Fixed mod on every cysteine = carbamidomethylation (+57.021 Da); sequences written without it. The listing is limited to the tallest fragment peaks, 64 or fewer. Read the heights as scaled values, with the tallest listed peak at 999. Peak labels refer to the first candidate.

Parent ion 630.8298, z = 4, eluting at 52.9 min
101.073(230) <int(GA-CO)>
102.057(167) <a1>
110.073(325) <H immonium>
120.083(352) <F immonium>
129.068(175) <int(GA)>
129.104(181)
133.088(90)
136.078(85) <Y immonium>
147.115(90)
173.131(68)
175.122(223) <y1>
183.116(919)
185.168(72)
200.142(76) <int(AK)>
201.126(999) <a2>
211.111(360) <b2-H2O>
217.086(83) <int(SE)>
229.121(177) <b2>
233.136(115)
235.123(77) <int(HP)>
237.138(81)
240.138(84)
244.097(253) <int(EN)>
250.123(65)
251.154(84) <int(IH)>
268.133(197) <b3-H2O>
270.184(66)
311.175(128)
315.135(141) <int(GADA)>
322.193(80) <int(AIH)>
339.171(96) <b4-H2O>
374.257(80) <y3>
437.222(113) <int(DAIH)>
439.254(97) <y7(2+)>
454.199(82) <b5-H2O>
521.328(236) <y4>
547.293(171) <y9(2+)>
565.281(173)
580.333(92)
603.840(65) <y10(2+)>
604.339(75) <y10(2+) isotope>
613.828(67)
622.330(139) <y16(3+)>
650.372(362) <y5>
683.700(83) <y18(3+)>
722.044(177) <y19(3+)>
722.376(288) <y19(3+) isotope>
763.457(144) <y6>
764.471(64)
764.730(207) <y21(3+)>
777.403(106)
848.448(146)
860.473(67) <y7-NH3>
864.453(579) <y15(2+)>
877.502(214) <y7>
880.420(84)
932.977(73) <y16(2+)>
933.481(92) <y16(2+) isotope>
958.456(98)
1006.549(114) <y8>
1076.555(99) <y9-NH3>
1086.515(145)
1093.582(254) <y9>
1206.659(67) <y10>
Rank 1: EVGADAIHPGYGFLSENLEFAKR
Reliability: 0.99
Mods: none
Formula: C114H170N30O35
Monoisotopic mass: 2519.2445 Da
Mass error: +18.1 ppm
Bonds covered: 14 of 22
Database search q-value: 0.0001
Neutral mass: 2519.290 Da
Order not shown by the fragments: E1-V2, G3-A4, A6-I7, P9-F13, A21-K22

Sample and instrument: Sample details: material: bacterial cells; medium: meat simulation medium; time: exponential growth phase. Proteolysis: trypsin. Spectra from Q Exactive HF-X, fragmentation method HCD.